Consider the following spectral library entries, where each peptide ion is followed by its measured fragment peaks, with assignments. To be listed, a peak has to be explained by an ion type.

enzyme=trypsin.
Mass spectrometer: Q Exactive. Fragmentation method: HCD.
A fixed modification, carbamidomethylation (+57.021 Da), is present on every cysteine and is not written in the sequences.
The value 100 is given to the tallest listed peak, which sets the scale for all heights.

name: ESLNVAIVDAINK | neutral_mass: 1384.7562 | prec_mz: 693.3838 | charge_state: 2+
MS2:
102.055 / 10 [a1]
199.071 / 15 [b2-18]
217.081 / 11 [b2]
261.156 / 39 [y2]
312.157 / 26 [b3-18]
374.242 / 13 [y3]
399.226 / 17 [internal AIVD]
426.198 / 17 [b4-18]
445.278 / 23 [y4]
525.267 / 12 [b5-18]
560.297 / 13 [y5]
659.372 / 40 [y6]
772.457 / 45 [y7]
843.493 / 100 [y8]
942.552 / 31 [y9]
1056.599 / 16 [y10]
Posterior probability: 99%

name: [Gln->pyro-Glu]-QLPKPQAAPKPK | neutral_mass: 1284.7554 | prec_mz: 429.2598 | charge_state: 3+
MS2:
129.102 / 100 [y1-18]
147.113 / 18 [y1]
197.129 / 96 [a2]
226.155 / 89 [y2-18]
244.164 / 86 [y2]
297.156 / 13 [internal PQA]
418.752 / 40 [y8(2+)]
469.314 / 55 [y4]
482.802 / 18 [y9(2+)]
531.325 / 26 [y10(2+)]
611.383 / 25 [y6]
675.389 / 19 [b6]
836.495 / 46 [y8]
Posterior probability: 99%